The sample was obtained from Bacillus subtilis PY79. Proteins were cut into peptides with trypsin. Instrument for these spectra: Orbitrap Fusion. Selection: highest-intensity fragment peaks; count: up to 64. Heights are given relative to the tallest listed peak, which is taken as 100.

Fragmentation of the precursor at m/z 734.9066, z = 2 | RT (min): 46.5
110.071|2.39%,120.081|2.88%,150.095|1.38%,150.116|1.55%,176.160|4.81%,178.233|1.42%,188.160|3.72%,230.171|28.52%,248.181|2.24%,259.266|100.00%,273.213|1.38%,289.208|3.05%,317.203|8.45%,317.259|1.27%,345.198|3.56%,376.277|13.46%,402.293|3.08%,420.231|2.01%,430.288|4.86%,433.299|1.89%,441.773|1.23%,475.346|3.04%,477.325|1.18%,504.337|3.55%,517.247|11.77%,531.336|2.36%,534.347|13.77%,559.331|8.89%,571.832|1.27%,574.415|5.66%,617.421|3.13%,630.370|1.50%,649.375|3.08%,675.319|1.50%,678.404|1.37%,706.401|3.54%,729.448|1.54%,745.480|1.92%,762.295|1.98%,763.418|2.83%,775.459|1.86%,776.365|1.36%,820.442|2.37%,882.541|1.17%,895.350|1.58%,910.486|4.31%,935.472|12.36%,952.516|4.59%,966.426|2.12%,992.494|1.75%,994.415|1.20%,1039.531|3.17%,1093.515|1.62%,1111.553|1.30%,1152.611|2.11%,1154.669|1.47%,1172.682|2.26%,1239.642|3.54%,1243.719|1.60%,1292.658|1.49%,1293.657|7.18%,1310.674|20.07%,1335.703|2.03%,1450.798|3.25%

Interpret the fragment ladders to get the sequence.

Taking the precursor at m/z 734.9066 with its charge of 2+, we get a neutral mass of 1467.799 Da.

y ions in order from the C-terminus, measured from water plus a proton (19.018):
y1 376.277: +357.259 = K(+229.16)
y2 477.325: +101.048 = T
y3 534.347: +57.022 = G
y4 649.375: +115.028 = D
y5 763.418: +114.043 = N
y6 910.486: +147.068 = F
y7 1039.531: +129.045 = E
y8 1152.611: +113.080 = L/I
Last y ion to MH+: 316.19 = S with the terminal +229.16

Reading the b ions from the N-terminus, with a proton (1.007) as the start:
b1 317.203: +316.196 = S with the terminal +229.16
b2 430.288: +113.085 = L/I
b3 559.331: +129.043 = E
b4 706.401: +147.070 = F
b5 820.442: +114.041 = N
b6 935.472: +115.030 = D
b7 992.494: +57.022 = G
From the last b ion to the whole peptide (MH+, less water): 458.30 = a mass that would fit K(+229.16) + T

Match = [TMT6plex]-SIEFNDGTK[TMT6plex], mass (calc.) = 1467.798 Da. The mass differences alone cannot distinguish L from I.

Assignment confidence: 0.99
Annotation:
F immonium: 120.081
whole tag: 230.171
a1: 289.208
b1: 317.203
y1: 376.277
a2: 402.293
b2: 430.288
y2: 477.325
a3: 531.336
y3: 534.347
b3: 559.331
y4: 649.375
a4: 678.404
b4: 706.401
y5: 763.418
b5: 820.442
y6: 910.486
b6: 935.472
b7: 992.494
y7: 1039.531
y8: 1152.611